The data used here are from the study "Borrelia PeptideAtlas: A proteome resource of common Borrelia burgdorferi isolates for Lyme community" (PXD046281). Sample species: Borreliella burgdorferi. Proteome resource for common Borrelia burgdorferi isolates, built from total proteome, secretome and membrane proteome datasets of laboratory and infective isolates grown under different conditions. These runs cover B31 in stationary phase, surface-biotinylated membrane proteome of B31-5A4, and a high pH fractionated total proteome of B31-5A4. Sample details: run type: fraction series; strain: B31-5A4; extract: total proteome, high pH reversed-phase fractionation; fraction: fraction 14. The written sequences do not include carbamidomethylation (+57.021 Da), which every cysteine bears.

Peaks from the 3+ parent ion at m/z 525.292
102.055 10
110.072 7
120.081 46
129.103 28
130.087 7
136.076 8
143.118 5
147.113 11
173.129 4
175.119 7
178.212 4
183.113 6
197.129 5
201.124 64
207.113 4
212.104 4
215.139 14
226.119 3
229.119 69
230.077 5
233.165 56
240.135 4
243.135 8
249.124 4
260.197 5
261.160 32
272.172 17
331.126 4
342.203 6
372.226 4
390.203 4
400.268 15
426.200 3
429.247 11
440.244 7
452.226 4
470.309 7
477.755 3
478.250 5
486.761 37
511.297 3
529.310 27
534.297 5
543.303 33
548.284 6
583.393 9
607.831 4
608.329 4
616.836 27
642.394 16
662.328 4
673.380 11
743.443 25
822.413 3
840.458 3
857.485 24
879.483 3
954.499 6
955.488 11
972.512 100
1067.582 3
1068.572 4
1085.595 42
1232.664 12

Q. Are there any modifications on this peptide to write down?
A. Reportable modification: yes; deamidation on N6.

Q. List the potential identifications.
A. VEIFLN[+0.9840]NTIEKPR, probability 99%

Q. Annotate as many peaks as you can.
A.
- 102.06: imm. E
- 120.08: imm. F
- 175.12: y1
- 197.13: int. TI-18
- 201.12: a2
- 215.14: int. TI
- 229.12: b2
- 230.08: int. N[+0.9840]N
- 233.17: int. IF-28
- 243.14: int. EI
- 261.16: int. IF
- 272.17: y2
- 331.13: int. N[+0.9840]NT
- 342.20: b3
- 372.23: y6^2
- 390.20: int. EIF
- 400.27: y3
- 429.25: y7^2
- 477.76: y8-18^2
- 478.25: y8-17^2
- 486.76: y8^2
- 511.30: y4-18
- 529.31: y4
- 534.30: y9-18^2
- 543.30: y9^2
- 607.83: y10-18^2
- 608.33: y10-17^2
- 616.84: y10^2
- 642.39: y5
- 673.38: y11^2
- 743.44: y6
- 840.46: y7-17
- 857.49: y7
- 954.50: y8-18
- 955.49: y8-17
- 972.51: y8
- 1067.58: y9-18
- 1068.57: y9-17
- 1085.60: y9
- 1232.66: y10

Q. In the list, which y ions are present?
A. y1, y2, y3, y4, y5, y6, y7, y8, y9, y10 and y11.